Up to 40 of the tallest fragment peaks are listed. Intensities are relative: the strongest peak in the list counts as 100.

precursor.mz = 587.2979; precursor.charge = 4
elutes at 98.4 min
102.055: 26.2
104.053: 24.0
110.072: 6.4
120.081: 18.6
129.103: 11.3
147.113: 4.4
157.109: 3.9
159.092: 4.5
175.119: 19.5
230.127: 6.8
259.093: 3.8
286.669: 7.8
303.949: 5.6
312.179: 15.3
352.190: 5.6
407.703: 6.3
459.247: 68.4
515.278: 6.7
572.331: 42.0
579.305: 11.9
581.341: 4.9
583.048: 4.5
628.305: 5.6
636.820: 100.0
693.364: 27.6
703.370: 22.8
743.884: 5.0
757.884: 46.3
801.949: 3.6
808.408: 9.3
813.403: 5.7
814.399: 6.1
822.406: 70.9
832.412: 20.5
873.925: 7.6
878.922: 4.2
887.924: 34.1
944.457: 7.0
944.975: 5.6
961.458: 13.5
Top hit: RPVLDREYQDIEEMIFHR
Est. probability: 0.99
PTMs: none
Elemental formula: C103H160N30O31S
Theoretical neutral mass: 2345.1586 Da
Precursor mass error: +1.6 ppm
Intensity explained: 90%
Source protein: Amine oxidase [copper-containing] 3 (Aoc3, O70423)
Protein's organism: Mus musculus
Measured neutral mass: 2345.162 Da
Stretches of unproven order: R1-D5, R6-Y8
Interpreted peaks:
102.055: 26.2 E immonium
104.053: 24.0 M immonium
110.072: 6.4 H immonium
120.081: 18.6 F immonium
129.103: 11.3 ?
147.113: 4.4 ?
157.109: 3.9 y1-H2O
159.092: 4.5 ?
175.119: 19.5 y1
230.127: 6.8 y3++
259.093: 3.8 internal EE
286.669: 7.8 y4++
303.949: 5.6 ?
312.179: 15.3 y2
352.190: 5.6 y5++
407.703: 6.3 y6-H2O++
459.247: 68.4 y3
515.278: 6.7 b8++
572.331: 42.0 y4
579.305: 11.9 b9++
581.341: 4.9 b5
583.048: 4.5 ?
628.305: 5.6 b10-NH3++
636.820: 100.0 b10++
693.364: 27.6 b11++
703.370: 22.8 y5
743.884: 5.0 ?
757.884: 46.3 b12++
801.949: 3.6 ?
808.408: 9.3 ?
813.403: 5.7 b13-H2O++
814.399: 6.1 y6-H2O
822.406: 70.9 b13++
832.412: 20.5 y6
873.925: 7.6 ?
878.922: 4.2 b14-H2O++
887.924: 34.1 b14++
944.457: 7.0 ?
944.975: 5.6 ?
961.458: 13.5 y7

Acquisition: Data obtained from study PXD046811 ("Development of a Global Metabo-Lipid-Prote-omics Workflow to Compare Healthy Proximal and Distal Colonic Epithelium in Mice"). organism=Mus musculus. Recorded for this sample: genotype: wild type; health: healthy. Proteolysis: trypsin. Fragmentation: HCD; instrument: Q Exactive HF-X.